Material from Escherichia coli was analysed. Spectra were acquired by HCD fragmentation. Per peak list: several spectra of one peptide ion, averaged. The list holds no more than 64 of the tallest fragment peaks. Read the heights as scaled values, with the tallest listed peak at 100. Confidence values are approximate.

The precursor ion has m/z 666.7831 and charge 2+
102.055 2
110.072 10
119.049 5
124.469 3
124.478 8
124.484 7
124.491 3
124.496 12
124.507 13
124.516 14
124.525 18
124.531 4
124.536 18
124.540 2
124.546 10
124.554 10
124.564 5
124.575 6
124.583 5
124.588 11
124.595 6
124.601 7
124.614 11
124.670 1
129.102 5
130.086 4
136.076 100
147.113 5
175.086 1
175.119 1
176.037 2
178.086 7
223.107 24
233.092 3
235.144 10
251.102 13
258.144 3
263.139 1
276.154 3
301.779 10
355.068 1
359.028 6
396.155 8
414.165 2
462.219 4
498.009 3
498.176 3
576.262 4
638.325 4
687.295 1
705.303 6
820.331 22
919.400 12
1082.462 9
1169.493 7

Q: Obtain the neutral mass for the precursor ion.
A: In daltons, 1331.552, from (m/z − 1.00728) × 2.

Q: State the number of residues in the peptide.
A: It has 11 residues.

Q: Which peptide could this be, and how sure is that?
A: {"YSYVDENGET(+27.99)K": "99%"}

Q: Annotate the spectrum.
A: 147.113: y1, 276.154: y2, 462.219: y4, 576.262: y5, 705.303: y6, 820.331: y7, 919.400: y8, 1082.462: y9, 1169.493: y10, 251.102: b2, 414.165: b3, 129.102: y1-H2O, 130.086: y1-NH3, 258.144: y2-H2O, 687.295: y6-H2O, 233.092: b2-H2O, 396.155: b3-H2O, 223.107: a2, 235.144: int(YV-CO), 263.139: int(YV), 102.055: imm E, 136.076: imm Y

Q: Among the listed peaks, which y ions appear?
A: y1, y2, y4, y5, y6, y7, y8, y9 and y10.

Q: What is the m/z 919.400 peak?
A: The m/z 919.400 peak is y8, meaning the last 8 residues (VDENGETK), charge 1+.

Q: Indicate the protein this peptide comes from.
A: DNA-binding protein H-NS (hns, P0ACF8), residues 97 to 107.